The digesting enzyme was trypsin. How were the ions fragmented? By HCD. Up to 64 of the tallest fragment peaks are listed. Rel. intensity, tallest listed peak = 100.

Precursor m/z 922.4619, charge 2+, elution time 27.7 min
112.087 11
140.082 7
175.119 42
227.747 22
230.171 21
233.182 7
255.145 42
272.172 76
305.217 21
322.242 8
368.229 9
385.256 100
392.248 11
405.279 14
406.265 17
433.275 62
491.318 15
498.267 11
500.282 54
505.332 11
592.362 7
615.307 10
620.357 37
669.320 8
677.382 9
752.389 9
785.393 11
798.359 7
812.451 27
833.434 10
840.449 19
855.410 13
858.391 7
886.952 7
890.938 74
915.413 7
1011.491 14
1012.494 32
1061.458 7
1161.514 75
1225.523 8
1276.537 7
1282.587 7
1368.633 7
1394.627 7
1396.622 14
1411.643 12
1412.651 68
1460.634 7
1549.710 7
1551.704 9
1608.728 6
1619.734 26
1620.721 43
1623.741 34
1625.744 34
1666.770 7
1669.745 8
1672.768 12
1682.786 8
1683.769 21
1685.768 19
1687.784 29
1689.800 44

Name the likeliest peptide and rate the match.
(+304.21)-QPSSEPEWTPEPR (almost certain, 99%)

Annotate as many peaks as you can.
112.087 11 R-NH3 immonium
140.082 7 ?
175.119 42 y1
227.747 22 ?
230.171 21 ?
233.182 7 ?
255.145 42 y2-NH3
272.172 76 y2
305.217 21 intact tag
322.242 8 ?
368.229 9 ?
385.256 100 ?
392.248 11 ?
405.279 14 a1
406.265 17 ?
433.275 62 b1
491.318 15 ?
498.267 11 y4
500.282 54 ?
505.332 11 ?
592.362 7 ?
615.307 10 ?
620.357 37 ?
669.320 8 ?
677.382 9 ?
752.389 9 ?
785.393 11 y6
798.359 7 ?
812.451 27 ?
833.434 10 b5
840.449 19 ?
855.410 13 ?
858.391 7 ?
886.952 7 ?
890.938 74 ?
915.413 7 ?
1011.491 14 y8
1012.494 32 ?
1061.458 7 ?
1161.514 75 ?
1225.523 8 ?
1276.537 7 ?
1282.587 7 ?
1368.633 7 ?
1394.627 7 y12-NH3
1396.622 14 ?
1411.643 12 y12
1412.651 68 ?
1460.634 7 ?
1549.710 7 ?
1551.704 9 ?
1608.728 6 ?
1619.734 26 ?
1620.721 43 ?
1623.741 34 ?
1625.744 34 ?
1666.770 7 ?
1669.745 8 ?
1672.768 12 ?
1682.786 8 ?
1683.769 21 ?
1685.768 19 ?
1687.784 29 ?
1689.800 44 ?

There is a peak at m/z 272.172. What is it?
m/z 272.172 is assigned as y2, that is, the last 2 residues (PR), charge 1+.

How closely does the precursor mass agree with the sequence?
The mass error is +1.1 ppm, as the calculated m/z is 922.4609.

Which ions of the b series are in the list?
b1 and b5.

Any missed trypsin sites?
No missed cleavages.